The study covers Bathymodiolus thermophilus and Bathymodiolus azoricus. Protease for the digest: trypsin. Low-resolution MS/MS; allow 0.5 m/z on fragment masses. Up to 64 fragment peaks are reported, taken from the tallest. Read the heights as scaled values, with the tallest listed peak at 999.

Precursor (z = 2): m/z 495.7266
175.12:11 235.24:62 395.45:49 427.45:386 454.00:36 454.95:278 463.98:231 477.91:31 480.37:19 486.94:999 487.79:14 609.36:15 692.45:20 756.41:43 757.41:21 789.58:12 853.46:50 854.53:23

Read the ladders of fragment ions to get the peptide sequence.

Precursor m/z = 495.7266, charge = 2+, neutral mass = 989.439 Da.

y series, C-terminal end first, starting from the mass of water plus a proton (19.018):
y1 175.12: +156.10 = R
y? 480.37: +305.25 = a gap (residues unknown)
y? 609.36: +128.99 = E
y? 756.41: +147.05 = a mass that would fit F, or M(+15.99)
y? 853.46: +97.05 = P
The last y ion falls 136.99 short of MH+, which corresponds to H

Sequence with mass gaps: HP{147.05}E{305.25}R.

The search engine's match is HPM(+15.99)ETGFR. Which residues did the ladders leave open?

147.05 = M(+15.99) (calculated 147.035)
305.25 = TGF (calculated 305.138)
Its calculated mass is 989.439 Da, and the precursor gives 989.439.

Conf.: 99%
Ions assigned:
| m/z | ion |
|---|---|
| 175.12 | y1 |
| 235.24 | b2 |
| 427.45 | y7^2 |
| 480.37 | y4 |
| 486.94 | precursor-18^2 |
| 609.36 | y5 |
| 756.41 | y6 |
| 757.41 | y6 13C |
| 853.46 | y7 |
| 854.53 | y7 13C |